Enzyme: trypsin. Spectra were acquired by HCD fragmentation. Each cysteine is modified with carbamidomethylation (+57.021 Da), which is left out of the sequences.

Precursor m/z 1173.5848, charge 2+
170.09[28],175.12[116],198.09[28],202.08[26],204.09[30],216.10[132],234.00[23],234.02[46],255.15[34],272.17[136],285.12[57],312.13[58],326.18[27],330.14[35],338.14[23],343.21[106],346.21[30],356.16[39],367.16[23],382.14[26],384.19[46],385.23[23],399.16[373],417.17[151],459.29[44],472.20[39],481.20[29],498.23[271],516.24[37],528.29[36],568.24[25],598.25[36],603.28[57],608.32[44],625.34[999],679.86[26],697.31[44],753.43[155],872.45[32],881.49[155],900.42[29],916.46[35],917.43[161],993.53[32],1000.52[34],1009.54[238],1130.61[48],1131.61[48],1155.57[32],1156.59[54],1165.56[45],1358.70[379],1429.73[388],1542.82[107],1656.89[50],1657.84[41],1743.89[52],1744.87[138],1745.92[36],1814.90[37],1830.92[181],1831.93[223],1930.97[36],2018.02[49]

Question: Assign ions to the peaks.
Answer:
- y1 +R, 175.12
- y2 +P, 272.17
- y3 +A, 343.21
- y5 +GQ, 528.29
- y6 +P, 625.34
- y7 +K, 753.43
- y8 +Q, 881.49
- y9 +Q, 1009.54
- y11 +WY, 1358.70
- y11 2+, 679.86
- y12 +A, 1429.73
- y13 +L, 1542.82
- y15 +SN, 1743.89
- y15 2+, 872.45
- y16 +S, 1830.92
- b2 +(+43.01)-AS, 202.08
- b3 +Q, 330.14
- b4 +S, 417.17
- b5 +V, 516.24
- b6 +S, 603.28
- b9 +SNL, 917.43
- y2-NH3, 255.15
- y3-NH3, 326.18
- y6-NH3, 608.32
- b3-H2O, 312.13
- b4-H2O, 399.16
- b5-H2O, 498.23
- SQ-H2O internal, 198.09
- SQ internal, 216.10
- y16 M+1, 1831.93

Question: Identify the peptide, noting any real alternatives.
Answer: (+43.01)-ASQSVSSNLAWYQQKPGQAPR - very high

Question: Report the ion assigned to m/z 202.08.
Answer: m/z 202.08, ion b2, the first 2 residues (AS), charge 1+.

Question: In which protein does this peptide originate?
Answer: Immunoglobulin kappa variable 3D-15 (IGKV3D-15, A0A087WSY6), residues 45 to 65 (other genes whose proteins hold it: 1).

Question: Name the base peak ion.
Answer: m/z 625.34 is due to y6, that is, the last 6 residues (PGQAPR), charge 1+.